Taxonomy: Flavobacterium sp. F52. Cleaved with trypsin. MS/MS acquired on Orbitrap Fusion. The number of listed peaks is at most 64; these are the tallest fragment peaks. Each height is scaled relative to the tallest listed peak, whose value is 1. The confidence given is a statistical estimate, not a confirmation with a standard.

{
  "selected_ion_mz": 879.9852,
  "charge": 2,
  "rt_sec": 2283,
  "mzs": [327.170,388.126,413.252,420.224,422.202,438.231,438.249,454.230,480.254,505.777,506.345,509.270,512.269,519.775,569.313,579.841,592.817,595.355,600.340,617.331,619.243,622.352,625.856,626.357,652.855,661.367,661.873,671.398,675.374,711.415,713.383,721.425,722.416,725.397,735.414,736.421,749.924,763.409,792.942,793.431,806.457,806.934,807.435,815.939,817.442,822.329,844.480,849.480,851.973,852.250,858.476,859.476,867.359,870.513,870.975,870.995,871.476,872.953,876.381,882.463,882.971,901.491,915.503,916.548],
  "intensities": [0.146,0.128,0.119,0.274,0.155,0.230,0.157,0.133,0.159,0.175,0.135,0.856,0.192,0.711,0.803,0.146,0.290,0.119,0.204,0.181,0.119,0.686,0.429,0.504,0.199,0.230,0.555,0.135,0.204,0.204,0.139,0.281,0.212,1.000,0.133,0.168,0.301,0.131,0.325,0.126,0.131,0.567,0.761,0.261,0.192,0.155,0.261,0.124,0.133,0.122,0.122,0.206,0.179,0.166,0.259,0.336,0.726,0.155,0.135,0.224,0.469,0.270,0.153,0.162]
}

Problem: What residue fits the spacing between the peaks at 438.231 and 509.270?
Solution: gap=71.039; residue=alanine (A); residue mass=71.037

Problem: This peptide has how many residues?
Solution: It contains 15 residues.

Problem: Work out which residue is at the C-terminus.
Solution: Residue: lysine (K).

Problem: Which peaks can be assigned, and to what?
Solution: y3 +QYK at 438.231, y4 +A at 509.270, y5 +I at 622.352, y6 +V at 721.425, y7 +H at 858.476, y8 +G at 915.503, b5 at 617.331, b7 +NI at 844.480, b8 +G at 901.491, b9++ +H at 519.775, b10++ +V at 569.313, b11++ +I at 625.856, b12++ +A at 661.367, b13++ +Q at 725.397, b14++ +Y at 806.934, y3-H2O at 420.224, y14-H2O++ at 792.942, y14-NH3++ at 793.431, b6-H2O at 713.383, b12-NH3++ at 652.855, parent-H2O++ at 870.975, parent-NH3++ at 871.476, b11++ iso1 at 626.357, b14++ iso1 at 807.435

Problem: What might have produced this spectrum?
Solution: RFELANIGHVIAQYK (confidence 0.99)

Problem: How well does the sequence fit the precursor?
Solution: With a calculated m/z of 879.9861, the error comes to -1.0 ppm.